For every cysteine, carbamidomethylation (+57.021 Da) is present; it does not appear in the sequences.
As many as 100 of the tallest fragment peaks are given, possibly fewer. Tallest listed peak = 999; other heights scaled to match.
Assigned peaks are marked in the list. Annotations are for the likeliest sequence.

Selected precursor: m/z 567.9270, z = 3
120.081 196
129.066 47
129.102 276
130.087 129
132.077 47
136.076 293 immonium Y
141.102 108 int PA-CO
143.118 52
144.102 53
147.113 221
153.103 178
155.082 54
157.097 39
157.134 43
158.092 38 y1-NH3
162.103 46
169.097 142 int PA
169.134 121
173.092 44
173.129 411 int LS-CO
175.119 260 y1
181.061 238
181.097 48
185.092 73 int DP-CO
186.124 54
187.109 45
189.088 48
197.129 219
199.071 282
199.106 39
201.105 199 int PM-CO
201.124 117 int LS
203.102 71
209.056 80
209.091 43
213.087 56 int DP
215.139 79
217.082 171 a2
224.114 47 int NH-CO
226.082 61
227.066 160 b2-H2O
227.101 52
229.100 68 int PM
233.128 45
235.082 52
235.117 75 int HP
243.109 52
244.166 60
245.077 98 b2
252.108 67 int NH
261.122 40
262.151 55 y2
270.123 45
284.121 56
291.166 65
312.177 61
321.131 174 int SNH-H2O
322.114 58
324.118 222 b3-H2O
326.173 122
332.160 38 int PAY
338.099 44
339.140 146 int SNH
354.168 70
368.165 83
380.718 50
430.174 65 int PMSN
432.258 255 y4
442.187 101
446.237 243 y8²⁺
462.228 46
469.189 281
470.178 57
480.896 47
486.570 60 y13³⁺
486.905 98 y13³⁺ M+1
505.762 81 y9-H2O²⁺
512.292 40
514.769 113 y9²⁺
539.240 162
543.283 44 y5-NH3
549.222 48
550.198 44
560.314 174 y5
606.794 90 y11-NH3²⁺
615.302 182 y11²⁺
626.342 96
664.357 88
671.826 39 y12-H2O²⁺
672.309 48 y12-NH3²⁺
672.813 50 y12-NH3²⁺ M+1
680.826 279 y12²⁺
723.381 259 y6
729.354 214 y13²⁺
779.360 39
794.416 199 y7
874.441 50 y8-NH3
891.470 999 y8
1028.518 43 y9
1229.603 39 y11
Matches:
1. EDPMSNHPAYQGLSR (0.99)
Elemental formula: C71H108N22O25S | Error: +0.9 ppm | Share of listed intensity explained: 58% | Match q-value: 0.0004 | Protein: Mitochondrial chaperone BCS1 (bcs-1, Q20755) | Position in protein: 312-326 | Measured neutral mass: 1700.759 Da | Residues the ladder does not order: E1-D2, S5-N6, G12-L13

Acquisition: The study covers Caenorhabditis elegans and Homo sapiens. For digestion, trypsin was used. How were the spectra acquired? On Q Exactive HF, using HCD.